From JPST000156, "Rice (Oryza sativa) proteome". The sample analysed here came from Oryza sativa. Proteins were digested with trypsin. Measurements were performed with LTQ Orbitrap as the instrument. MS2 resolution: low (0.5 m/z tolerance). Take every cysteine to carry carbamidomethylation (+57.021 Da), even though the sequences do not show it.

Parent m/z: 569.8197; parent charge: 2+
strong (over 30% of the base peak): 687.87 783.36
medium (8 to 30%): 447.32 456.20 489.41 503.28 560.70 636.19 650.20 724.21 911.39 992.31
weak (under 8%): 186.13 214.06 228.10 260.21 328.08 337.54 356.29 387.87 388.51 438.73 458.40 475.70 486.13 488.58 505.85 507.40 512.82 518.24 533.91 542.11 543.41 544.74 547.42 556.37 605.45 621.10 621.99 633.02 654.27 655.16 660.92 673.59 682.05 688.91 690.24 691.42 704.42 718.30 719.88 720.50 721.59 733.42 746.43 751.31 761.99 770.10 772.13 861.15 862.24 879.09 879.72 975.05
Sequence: AGVQFFTQIK
Probability correct: 99%
Explained intensity: 45% | Backbone bonds with an ion: 7 of 9 | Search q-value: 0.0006 | Neutral mass: 1137.625 Da | Order not fixed by the main ion series: A1-V3
Interpreted peaks: 260.21: y2, 489.41: y4, 636.19: y5, 783.36: y6, 911.39: y7, 456.20: y7++, 228.10: b3, 356.29: b4, 503.28: b5, 650.20: b6, 751.31: b7, 992.31: b9, 447.32: y7-H2O++, 486.13: b5-NH3, 328.08: a4, 560.70: prec-H2O++